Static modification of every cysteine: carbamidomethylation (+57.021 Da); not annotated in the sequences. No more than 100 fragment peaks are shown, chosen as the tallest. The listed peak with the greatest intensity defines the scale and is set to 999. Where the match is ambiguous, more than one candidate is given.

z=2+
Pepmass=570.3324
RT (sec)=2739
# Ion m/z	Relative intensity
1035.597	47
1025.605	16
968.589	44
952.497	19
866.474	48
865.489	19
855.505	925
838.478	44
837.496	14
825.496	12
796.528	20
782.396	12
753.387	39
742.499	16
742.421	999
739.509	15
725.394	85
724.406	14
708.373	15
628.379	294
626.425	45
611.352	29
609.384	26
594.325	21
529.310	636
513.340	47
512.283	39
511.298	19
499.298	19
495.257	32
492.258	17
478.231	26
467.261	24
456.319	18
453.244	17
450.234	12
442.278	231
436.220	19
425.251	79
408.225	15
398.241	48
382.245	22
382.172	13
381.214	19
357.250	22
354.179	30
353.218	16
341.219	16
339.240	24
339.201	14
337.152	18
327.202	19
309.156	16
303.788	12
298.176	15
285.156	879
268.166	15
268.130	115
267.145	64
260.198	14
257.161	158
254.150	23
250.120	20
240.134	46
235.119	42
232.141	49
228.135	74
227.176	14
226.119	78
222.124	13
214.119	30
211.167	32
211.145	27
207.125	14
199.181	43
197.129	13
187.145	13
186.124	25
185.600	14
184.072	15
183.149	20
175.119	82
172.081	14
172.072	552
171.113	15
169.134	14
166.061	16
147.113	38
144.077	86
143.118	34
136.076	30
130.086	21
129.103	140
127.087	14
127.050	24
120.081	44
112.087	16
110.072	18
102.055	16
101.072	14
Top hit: NGLINVSPIGR
Assignment confidence: firm
Backbone bonds with an ion: 9 of 10
Neutral mass: 1138.650 Da
Peak assignments: y1 at 175.119, y2 at 232.141, y4 at 442.278, y5 at 529.310, y6 at 628.379, y7 at 742.421, y8 at 855.505, y9 at 968.589, y10 at 1025.605, b2 at 172.072, b3 at 285.156, b4 at 398.241, b5 at 512.283, b6 at 611.352, y4-NH3 at 425.251, y5-H2O at 511.298, y7-H2O at 724.406, y7-NH3 at 725.394, y8-H2O at 837.496, y8-NH3 at 838.478, b3-H2O at 267.145, b3-NH3 at 268.130, b4-NH3 at 381.214, b5-NH3 at 495.257, b6-NH3 at 594.325, a2 at 144.077, a3 at 257.161, internal-GL-CO at 143.118, internal-GL at 171.113, internal-PI-CO at 183.149, internal-NV-CO at 186.124, internal-LI-CO at 199.181, internal-PI at 211.145, internal-NV at 214.119, internal-LI at 227.176, internal-IN at 228.135, internal-PIG at 268.166, internal-SPI at 298.176, internal-INV at 327.202, internal-LIN at 341.219, Imm-R-NH3 at 112.087

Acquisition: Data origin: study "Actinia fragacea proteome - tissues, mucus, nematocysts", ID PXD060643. The sample was taken from Actinia fragacea. Proteins were subjected to digestion with trypsin. Recorded with HCD fragmentation (instrument: Q Exactive HF).